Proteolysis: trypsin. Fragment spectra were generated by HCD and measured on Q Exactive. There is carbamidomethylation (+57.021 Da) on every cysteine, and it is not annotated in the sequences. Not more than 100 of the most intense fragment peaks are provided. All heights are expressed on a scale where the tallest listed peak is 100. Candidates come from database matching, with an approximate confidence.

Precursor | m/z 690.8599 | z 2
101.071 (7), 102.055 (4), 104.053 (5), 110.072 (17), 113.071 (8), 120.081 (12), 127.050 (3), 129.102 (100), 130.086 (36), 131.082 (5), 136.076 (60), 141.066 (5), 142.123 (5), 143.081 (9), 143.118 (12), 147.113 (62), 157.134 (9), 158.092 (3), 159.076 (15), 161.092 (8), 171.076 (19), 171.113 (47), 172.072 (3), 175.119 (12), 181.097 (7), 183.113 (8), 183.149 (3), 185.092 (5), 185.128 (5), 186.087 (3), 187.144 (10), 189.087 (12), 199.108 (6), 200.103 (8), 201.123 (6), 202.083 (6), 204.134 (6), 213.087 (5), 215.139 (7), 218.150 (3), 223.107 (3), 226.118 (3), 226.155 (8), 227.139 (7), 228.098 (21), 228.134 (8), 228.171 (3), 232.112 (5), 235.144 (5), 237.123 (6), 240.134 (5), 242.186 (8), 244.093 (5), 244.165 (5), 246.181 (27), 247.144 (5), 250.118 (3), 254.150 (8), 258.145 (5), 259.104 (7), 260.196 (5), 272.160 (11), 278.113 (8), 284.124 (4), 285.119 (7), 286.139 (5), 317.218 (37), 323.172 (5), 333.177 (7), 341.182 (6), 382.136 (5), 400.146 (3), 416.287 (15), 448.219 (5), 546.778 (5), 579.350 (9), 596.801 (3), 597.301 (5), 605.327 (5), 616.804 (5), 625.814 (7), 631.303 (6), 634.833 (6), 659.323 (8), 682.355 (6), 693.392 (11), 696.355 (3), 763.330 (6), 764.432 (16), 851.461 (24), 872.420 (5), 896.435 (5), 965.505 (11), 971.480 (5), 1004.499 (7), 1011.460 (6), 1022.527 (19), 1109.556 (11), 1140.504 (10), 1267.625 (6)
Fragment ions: y1-H2O = 129.10, y1 = 147.11, imm Y = 136.08, b2 = 171.11, y3 = 317.22, y1-NH3 = 130.09, y2 = 246.18, y8 = 851.46, int. TS-H2O = 171.08, y10 = 1022.53, y7 = 764.43, y4 = 416.29, int. GT = 159.08, int. TS = 189.09, a2 = 143.12, b3 = 272.16, y6 = 693.39, y11 = 1109.56, y9 = 965.51, y5 = 579.35, int. NY = 278.11, b3-H2O = 254.15, int. TS-CO = 161.09, int. SGN = 259.10, y13 = 1267.63, b4-H2O = 341.18, int. NS = 202.08, int. GT-CO = 131.08, int. GT-H2O = 141.07, a3 = 244.17, int. ANYV = 448.22, int. NY-CO = 250.12, int. AN-CO = 158.09, y12-H2O^2 = 596.80, y2-H2O = 228.17, int. AN = 186.09, int. GN = 172.07
Sequence: IGTSGNSANYVAVK
Confidence in the match: confident
Could also be: none found
Modifications: none
Calculated mass: 1379.7045 Da
Precursor error: +0.5 ppm